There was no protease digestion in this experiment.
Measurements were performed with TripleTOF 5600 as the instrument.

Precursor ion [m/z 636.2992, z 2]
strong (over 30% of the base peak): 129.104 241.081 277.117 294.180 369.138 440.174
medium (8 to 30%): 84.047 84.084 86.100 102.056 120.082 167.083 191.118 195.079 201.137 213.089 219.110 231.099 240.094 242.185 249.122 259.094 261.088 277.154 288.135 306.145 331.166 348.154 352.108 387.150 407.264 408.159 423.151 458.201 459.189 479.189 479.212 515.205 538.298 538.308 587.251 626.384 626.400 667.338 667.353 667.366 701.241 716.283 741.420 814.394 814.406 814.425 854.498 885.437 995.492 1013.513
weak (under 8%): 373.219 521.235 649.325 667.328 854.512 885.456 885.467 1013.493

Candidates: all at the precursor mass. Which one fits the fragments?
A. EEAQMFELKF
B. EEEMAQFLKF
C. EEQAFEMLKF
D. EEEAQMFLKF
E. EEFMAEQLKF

The answer is C, EEQAFEMLKF. Counting the matched b and y ions gives 6 for A, 4 for B, 10 for C, 6 for D and 4 for E.

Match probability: 99%
Fragment ions: [(369.138, "b3-H2O"), (294.180, "y2"), (277.117, "int. FE"), (440.174, "b4-H2O"), (241.081, "b2-H2O"), (120.082, "imm F"), (242.185, "int. LK"), (231.099, "a2"), (348.154, "int. AFE"), (408.159, "int. FEM"), (84.047, "imm E-H2O"), (407.264, "y3"), (995.492, "y8-H2O"), (667.353, "y5"), (387.150, "b3"), (84.084, "imm K-NH3"), (814.425, "y6"), (219.110, "int. AF"), (259.094, "b2"), (458.201, "b4"), (587.251, "b5-H2O"), (191.118, "int. AF-CO"), (277.154, "y2-NH3"), (249.122, "int. FE-CO"), (538.308, "y4"), (102.056, "a1"), (1013.513, "y8"), (716.283, "b6-H2O"), (261.088, "int. EM"), (649.325, "y5-H2O"), (885.456, "y7")]